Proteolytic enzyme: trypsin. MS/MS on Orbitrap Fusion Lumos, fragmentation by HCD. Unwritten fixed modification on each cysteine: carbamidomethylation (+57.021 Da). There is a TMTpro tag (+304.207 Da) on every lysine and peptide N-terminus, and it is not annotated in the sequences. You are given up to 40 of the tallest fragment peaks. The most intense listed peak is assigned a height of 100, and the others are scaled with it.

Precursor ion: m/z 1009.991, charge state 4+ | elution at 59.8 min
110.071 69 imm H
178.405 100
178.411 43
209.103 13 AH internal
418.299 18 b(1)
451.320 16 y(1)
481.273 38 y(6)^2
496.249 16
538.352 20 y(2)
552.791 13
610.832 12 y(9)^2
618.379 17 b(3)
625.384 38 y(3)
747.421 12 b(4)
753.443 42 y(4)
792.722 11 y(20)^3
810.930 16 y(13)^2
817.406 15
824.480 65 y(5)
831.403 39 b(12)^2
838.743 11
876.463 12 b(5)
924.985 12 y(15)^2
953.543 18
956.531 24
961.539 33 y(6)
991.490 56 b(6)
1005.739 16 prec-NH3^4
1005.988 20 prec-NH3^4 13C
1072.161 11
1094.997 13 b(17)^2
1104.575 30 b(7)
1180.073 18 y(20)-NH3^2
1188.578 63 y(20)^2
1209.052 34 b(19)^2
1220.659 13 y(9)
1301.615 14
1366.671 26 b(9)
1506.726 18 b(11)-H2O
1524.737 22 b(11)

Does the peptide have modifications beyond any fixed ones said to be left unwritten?
The answer is no.

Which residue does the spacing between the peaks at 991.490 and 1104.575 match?
For a gap of 113.085, the match is leucine or isoleucine (L/I), with residue mass 113.084.

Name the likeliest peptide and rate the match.
LAEEEDLFDSAHPEEGDLDLASESTAHAQSSK, probability 99%

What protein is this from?
Scaffold attachment factor B1 (SAFB, Q15424), residues 254 to 285; the same sequence is also encoded elsewhere (other genes: 1).

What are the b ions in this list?
b1, b3, b4, b5, b6, b7, b9, b11, b12, b17 and b19.

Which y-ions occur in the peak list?
y1, y2, y3, y4, y5, y6, y9, y13, y15 and y20.